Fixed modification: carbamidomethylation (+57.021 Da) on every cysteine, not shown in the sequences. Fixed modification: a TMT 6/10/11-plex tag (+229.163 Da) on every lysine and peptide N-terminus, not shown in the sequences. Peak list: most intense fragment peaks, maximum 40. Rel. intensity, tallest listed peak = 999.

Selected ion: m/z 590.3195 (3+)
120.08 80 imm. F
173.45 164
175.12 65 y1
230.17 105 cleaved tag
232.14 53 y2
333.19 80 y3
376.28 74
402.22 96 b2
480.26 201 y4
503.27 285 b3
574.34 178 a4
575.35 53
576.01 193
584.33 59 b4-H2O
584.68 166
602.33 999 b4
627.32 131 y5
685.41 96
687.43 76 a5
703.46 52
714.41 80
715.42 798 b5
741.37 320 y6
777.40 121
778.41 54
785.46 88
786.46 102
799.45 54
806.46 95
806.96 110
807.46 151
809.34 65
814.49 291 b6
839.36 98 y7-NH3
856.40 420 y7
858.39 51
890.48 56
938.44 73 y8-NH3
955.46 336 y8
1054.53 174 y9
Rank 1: GDTVIVVDNFFTGR
Estimated confidence: high
Elemental formula: C77[13C]4H126N19[15N]O24
Monoisotopic mass: 1767.9358 Da
Mass error: +0.5 ppm
Matched intensity: 73%
Backbone bonds with an ion: 12 of 13
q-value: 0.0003
Measured neutral mass: 1767.937 Da
Order not fixed by the main ion series: G1-D2

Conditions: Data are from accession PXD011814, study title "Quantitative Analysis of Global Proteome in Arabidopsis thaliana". The analysed material came from Arabidopsis thaliana. Experimental condition: material: seedling. Digestion enzyme: trypsin. Recorded with HCD fragmentation (instrument: Q Exactive).